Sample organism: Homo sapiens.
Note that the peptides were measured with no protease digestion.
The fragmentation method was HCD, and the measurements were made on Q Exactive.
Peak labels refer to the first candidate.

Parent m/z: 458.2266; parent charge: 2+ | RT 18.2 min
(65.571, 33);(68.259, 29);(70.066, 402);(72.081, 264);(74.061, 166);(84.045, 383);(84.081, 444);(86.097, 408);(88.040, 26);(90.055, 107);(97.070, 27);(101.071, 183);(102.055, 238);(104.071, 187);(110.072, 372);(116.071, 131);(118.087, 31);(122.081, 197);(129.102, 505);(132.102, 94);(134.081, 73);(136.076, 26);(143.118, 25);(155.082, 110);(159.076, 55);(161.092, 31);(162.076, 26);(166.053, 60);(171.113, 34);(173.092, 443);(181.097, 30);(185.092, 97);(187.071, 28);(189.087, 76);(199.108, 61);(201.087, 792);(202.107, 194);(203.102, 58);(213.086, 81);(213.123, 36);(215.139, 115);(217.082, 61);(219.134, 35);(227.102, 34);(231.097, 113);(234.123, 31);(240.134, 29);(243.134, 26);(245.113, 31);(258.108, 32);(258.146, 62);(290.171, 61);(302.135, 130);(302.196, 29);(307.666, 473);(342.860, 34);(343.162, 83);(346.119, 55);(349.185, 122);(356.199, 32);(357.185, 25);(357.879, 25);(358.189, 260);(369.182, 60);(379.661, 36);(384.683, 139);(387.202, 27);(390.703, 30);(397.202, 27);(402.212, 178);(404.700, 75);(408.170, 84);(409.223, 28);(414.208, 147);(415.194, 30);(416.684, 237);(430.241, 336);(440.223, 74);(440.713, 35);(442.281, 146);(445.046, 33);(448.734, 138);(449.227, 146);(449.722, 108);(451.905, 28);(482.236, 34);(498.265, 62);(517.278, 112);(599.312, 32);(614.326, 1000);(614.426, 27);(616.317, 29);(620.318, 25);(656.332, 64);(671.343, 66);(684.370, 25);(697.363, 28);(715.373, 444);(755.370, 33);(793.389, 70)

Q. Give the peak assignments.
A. P immonium = 70.066 | T immonium = 74.061 | E-H2O immonium = 84.045 | y1 = 90.055 | E immonium = 102.055 | y2 = 161.092 | a2 = 173.092 | b2 = 201.087 | b3 = 302.135 | y6^2+ = 307.666 | y7-H2O^2+ = 349.185 | int ARE = 357.185 | y7^2+ = 358.189 | b7-H2O^2+ = 369.182 | b8-H2O^2+ = 404.700 | precursor-H2O^2+ = 449.227 | precursor-NH3^2+ = 449.722 | y5 = 517.278 | y6 = 614.326 | y7-H2O = 697.363 | y7 = 715.373 | b7 = 755.370

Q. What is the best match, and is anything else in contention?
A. AETPAREAA
Match probability: 0.85